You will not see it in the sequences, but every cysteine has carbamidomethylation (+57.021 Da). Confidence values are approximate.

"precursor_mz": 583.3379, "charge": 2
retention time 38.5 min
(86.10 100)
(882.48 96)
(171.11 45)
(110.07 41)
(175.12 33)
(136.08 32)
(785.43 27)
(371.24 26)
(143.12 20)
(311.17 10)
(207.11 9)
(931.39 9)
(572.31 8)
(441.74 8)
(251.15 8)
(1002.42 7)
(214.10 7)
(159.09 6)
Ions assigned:
| m/z | ion |
|---|---|
| 175.12 | y1 +R |
| 371.24 | y3 +PV |
| 572.31 | y5 +NS |
| 785.43 | y8 +GGV |
| 882.48 | y9 +P |
| 441.74 | y9^2 |
| 171.11 | b2 +AV |
| 143.12 | a2 |
| 311.17 | int PGGV |
| 86.10 | L/I immonium |
Rank 1: AVIPGGVNSPVR
How sure: 0.99
Modified residues: none; Molecular formula: C51H88N16O15; Explained intensity: 76%; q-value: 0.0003; Stretches of unproven order: A1-V2, G5-V7, N8-S9, P10-V11

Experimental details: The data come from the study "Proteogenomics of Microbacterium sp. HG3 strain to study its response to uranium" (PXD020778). The sample comes from Microbacterium sp. Sample conditions: strain: HG3. Protease used: trypsin. MS used: Q Exactive HF.